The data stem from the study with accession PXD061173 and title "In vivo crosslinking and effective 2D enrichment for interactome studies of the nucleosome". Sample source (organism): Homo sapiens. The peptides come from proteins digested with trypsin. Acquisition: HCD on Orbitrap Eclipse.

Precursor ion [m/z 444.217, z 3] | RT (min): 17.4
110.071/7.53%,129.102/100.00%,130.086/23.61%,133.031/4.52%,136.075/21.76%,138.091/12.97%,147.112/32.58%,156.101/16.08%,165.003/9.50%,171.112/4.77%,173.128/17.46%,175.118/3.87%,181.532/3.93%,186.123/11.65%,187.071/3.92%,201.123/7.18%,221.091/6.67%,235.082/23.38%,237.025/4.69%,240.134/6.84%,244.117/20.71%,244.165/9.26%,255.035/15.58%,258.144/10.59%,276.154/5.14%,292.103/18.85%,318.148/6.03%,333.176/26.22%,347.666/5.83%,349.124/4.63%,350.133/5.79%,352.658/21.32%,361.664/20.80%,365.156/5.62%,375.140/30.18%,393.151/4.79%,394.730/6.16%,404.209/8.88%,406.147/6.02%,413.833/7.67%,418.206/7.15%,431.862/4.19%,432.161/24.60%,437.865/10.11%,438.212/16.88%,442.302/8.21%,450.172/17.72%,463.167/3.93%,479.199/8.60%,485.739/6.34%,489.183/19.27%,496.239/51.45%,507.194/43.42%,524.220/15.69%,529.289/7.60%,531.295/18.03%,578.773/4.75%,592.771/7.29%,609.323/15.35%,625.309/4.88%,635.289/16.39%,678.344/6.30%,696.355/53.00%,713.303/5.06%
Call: no reliable match
Neutral mass: 1329.629 Da